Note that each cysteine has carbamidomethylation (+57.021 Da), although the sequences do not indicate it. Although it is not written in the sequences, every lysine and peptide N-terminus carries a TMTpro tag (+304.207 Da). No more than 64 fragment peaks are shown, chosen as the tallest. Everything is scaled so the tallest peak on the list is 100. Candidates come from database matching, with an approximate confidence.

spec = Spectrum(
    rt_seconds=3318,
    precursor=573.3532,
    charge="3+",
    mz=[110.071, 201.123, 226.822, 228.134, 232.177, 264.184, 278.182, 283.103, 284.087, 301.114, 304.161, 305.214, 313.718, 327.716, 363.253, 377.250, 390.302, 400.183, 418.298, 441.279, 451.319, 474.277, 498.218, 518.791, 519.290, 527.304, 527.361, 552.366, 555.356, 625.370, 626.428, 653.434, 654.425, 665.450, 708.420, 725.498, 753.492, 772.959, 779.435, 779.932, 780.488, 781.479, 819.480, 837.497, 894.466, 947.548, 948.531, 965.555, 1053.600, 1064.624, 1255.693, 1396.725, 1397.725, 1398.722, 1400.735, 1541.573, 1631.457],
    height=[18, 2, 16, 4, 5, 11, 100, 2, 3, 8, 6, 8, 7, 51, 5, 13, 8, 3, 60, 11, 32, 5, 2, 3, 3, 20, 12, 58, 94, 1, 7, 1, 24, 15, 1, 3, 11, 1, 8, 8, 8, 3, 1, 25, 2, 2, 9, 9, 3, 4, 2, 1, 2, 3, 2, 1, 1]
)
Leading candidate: IHVVQGDITK [0.99]
PTMs: only the fixed ones
Theoretical neutral mass: 1717.0384 Da
Mass error: -0.3 ppm
Explained intensity: 86%
Bonds covered: 8 of 9
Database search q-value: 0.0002
Annotated peaks: 278.182 -> b_2++ | 555.356 -> b_2 | 418.298 -> b_1 | 552.366 -> y_2 | 327.716 -> b_3++ | 451.319 -> y_1 | 837.497 -> y_5 | 654.425 -> b_3 | 527.304 -> b_7++ | 110.071 -> imm(H) | 665.450 -> y_3 | 377.250 -> b_4++ | 527.361 -> a_2 | 441.279 -> b_5++ | 753.492 -> b_4 | 965.555 -> y_6 | 948.531 -> y_6-NH3 | 390.302 -> a_1 | 301.114 -> internal QGD | 305.214 -> tag ion | 626.428 -> a_3 | 474.277 -> y_6-H2O++ | 228.134 -> internal VQ | 1064.624 -> y_7 | 519.290 -> b_7-NH3++ 13C | 518.791 -> b_7-NH3++ | 1053.600 -> b_7 | 400.183 -> internal VQGD | 725.498 -> a_4 | 947.548 -> y_6-H2O | 819.480 -> y_5-H2O | 625.370 -> b_9-H2O++

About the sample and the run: Proteolysis: trypsin. The data come from Orbitrap Fusion Lumos.